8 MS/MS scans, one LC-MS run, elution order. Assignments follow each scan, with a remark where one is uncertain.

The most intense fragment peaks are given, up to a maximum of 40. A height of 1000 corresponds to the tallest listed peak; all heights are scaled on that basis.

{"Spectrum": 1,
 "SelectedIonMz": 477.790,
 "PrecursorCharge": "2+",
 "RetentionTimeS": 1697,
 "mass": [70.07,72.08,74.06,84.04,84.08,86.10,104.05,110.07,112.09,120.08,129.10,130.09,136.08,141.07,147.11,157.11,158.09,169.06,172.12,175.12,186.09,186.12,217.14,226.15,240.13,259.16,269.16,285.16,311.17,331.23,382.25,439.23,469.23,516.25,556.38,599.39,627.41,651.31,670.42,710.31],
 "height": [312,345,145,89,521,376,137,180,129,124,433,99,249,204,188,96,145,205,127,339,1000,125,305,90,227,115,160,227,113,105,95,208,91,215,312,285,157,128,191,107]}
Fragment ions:
70.07: imm(P)
72.08: imm(V)
84.08: imm(K-NH3)
86.10: imm(L/I)
129.10: y1-H2O
130.09: y1-NH3
147.11: y1
158.09: a2
169.06: b2-NH3
186.09: b2
269.16: PK(carb) internal
285.16: b3
331.23: y3
382.25: PK(carb)I internal
599.39: y5
670.42: y6
Likeliest peptide: ANVAPK(carb)IAK
ID confidence: 90%
Alternatives: n/a
Order taken from the database: A1-N2, P5-K6, I7-A8

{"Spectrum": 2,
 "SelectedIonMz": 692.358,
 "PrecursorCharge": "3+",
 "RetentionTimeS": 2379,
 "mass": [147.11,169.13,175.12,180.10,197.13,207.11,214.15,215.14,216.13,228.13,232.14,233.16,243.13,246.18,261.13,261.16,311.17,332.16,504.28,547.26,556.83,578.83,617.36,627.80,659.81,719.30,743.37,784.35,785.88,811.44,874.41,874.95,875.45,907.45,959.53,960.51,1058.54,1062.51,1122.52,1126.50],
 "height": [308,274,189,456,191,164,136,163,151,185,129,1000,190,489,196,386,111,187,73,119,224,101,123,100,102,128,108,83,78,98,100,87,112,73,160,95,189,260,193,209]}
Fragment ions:
147.11: y1
233.16: a2
246.18: y2
261.16: b2
627.80: y11^2+
785.88: b13^2+
1062.51: y10-CH4SO
1126.50: y10
Likeliest peptide: FILETSKKPYEM(ox)SAADVK at M+2
ID confidence: 85%
Alternatives: something unlisted - 15%
Order taken from the database: F1-I2, L3-K7, P9-S13, A14-D16

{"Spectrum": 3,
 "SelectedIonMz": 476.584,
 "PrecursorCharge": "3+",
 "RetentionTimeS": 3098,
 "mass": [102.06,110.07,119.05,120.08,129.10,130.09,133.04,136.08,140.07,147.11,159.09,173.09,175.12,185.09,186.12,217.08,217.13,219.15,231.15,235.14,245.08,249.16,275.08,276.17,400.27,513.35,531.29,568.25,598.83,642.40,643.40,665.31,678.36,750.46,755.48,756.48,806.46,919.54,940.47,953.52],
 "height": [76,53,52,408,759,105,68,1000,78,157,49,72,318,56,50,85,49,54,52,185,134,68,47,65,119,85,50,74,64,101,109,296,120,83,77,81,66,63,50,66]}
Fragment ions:
102.06: a1
120.08: imm(F)
129.10: y1-H2O
130.09: y1-NH3
136.08: imm(Y)
147.11: y1
598.83: y10^2+
Likeliest peptide: ETYDRFGLQGLK at M+1
ID confidence: 60%
Alternatives: something unlisted - 40%

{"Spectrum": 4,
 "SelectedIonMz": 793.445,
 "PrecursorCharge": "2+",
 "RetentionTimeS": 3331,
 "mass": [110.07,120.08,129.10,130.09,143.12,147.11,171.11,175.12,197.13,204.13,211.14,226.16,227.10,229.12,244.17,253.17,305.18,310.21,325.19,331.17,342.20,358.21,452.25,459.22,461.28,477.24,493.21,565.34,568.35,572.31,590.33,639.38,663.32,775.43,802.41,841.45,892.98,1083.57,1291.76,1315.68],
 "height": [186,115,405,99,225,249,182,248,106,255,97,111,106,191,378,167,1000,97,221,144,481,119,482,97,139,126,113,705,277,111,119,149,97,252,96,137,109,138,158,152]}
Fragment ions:
129.10: y1-H2O
130.09: y1-NH3
147.11: y1
226.16: y2-H2O
244.17: y2
358.21: y3
568.35: y5
Likeliest peptide: KSTSRVIMDPLNPK
ID confidence: 80%
Alternatives: something unlisted - 20%

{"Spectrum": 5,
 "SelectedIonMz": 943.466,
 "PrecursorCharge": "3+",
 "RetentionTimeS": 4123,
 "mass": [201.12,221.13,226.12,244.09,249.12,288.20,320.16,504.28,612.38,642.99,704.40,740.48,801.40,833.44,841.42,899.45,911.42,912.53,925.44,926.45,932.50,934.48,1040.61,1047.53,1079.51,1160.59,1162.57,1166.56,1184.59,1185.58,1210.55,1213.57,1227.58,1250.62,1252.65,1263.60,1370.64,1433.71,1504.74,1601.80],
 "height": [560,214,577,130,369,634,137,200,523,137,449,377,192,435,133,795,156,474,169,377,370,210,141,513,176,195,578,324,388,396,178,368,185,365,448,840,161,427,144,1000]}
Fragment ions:
201.12: SI internal
226.12: PAG internal
504.28: y4
704.40: y6
801.40: y15^2+
833.44: y7
926.45: b8
932.50: y8
1047.53: y9
1162.57: y10
1210.55: b11-NH3
1213.57: b23^2+
1227.58: b11
1263.60: y11
1433.71: y13
1504.74: y14
1601.80: y15
Likeliest peptide: KK(carb)EPVGEDDSVPAGLTDDVESITVER
ID confidence: 25%
Alternatives: K(carb)KEPVGEDDSVPAGLTDDVESITVER - 10%; something unlisted - 65%
Same sequence; the site is what is uncertain.

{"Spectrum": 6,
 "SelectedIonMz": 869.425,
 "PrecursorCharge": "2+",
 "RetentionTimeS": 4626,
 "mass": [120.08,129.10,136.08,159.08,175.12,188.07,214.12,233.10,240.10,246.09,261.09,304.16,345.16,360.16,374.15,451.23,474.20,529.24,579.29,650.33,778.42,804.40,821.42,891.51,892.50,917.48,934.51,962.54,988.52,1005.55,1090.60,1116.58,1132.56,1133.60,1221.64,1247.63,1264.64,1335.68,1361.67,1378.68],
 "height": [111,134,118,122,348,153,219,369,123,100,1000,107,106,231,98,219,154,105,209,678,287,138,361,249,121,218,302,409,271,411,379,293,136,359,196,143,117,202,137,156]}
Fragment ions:
120.08: imm(F)
175.12: y1
214.12: VN internal
233.10: a2
246.09: NM internal
261.09: b2
304.16: y2
345.16: VNM internal
360.16: b3
374.15: NMQ internal
451.23: y3
474.20: b4
579.29: y4
650.33: y5
804.40: y6-NH3
821.42: y6
917.48: y7-NH3
934.51: y7
988.52: y8-NH3
1005.55: y8
1116.58: y9-NH3
1133.60: y9
1247.63: y10-NH3
1264.64: y10
1361.67: y11-NH3
1378.68: y11
Likeliest peptide: MEVNMQALK(carb)AQFER
ID confidence: 90%
Alternatives: n/a
Order taken from the database: M1-E2

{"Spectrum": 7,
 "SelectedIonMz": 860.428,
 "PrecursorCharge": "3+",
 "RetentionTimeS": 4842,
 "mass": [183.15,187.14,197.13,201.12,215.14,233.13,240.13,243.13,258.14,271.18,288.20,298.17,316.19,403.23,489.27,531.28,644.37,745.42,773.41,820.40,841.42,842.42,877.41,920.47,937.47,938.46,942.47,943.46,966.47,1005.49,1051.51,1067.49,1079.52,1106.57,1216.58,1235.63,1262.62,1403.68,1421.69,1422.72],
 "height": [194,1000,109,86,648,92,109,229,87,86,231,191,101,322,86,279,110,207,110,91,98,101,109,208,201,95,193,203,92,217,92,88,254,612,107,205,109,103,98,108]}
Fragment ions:
187.14: a2
197.13: b2-H2O
215.14: b2
243.13: EL internal
258.14: y2-NH3
298.17: b3-H2O
316.19: b3
403.23: y4
531.28: y5
644.37: y6
773.41: y7
920.47: y8
1051.51: y9
1079.52: b18-H2O^2+
1216.58: b21^2+
1422.72: y13
Likeliest peptide: TLTLQWFEHSGVQMFELQGAQK at M+1
ID confidence: 60%
Alternatives: TLTLQWFEHSGVQ(deam)MFELQGAQK - 15%; TLTLQ(deam)WFEHSGVQMFELQGAQK - 15%
The 1 Da shift has two readings: isotope or deamidation.

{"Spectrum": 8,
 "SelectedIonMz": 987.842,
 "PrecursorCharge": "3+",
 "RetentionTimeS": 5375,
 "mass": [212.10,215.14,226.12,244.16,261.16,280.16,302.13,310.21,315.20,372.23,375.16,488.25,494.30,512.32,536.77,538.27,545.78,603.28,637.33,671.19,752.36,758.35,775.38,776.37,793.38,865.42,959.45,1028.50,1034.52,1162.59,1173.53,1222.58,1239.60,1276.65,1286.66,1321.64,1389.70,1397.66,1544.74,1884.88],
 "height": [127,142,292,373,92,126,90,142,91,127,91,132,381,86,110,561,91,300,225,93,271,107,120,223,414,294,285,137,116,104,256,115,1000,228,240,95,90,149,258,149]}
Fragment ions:
212.10: PN internal
215.14: IT internal
261.16: y2
488.25: b4
536.77: b10-H2O^2+
538.27: y4
545.78: b10^2+
603.28: PNYLD internal
637.33: y5
752.36: y6
775.38: b7-H2O
793.38: b7
959.45: b9-H2O
1028.50: y8
1222.58: y10-NH3
1239.60: y10
1286.66: b12-H2O
1397.66: y12
1544.74: y13
Likeliest peptide: K(carb)SQTTGFPSLITIFSAPNYLDVYNNK
ID confidence: 20%
Alternatives: (carb)-KSQTTGFPSLITIFSAPNYLDVYNNK - 20%; something unlisted - 60%
Same sequence; the site is what is uncertain.

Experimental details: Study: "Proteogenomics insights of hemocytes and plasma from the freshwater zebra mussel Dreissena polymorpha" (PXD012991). Sample origin: Dreissena polymorpha. Digestion protease: trypsin. Analysis was carried out on Q Exactive.